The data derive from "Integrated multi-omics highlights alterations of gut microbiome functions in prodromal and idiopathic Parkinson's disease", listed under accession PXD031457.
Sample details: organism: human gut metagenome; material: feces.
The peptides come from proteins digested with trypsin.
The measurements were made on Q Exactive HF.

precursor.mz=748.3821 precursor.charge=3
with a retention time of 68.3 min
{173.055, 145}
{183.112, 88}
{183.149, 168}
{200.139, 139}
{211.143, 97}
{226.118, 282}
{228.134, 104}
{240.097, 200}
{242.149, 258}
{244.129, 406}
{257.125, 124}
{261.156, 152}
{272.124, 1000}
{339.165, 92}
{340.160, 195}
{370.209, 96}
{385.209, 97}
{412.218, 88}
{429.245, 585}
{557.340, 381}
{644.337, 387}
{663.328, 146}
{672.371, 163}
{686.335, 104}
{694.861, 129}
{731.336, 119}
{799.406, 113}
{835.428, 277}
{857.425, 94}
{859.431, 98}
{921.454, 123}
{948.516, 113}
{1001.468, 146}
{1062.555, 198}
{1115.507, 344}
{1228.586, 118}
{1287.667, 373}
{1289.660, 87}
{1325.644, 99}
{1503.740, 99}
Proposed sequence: DGVIQQVDTPQNLYDKPANK
Posterior probability: 99%
Modified residues: none; Elemental formula: C97H155N27O34; Error: +0.7 ppm; Intensity explained: 76%; Bonds covered: 13 of 19; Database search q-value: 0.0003; Neutral mass: 2242.124 Da
Annotated peaks:
  173.055 b2
  200.139 internal QV-CO
  226.118 internal PQ
  228.134 internal QV
  242.149 internal IQ
  244.129 a3
  257.125 internal QQ
  261.156 y2
  272.124 b3
  340.160 internal PQN
  370.209 internal IQQ
  385.209 b4
  412.218 y4-NH3
  429.245 y4
  557.340 y5
  644.337 y11++
  672.371 y6
  694.861 y12++
  731.336 internal PQNLYD
  835.428 y7
  857.425 y15-NH3++
  921.454 y16-NH3++
  948.516 y8
  1062.555 y9
  1287.667 y11
  1503.740 y13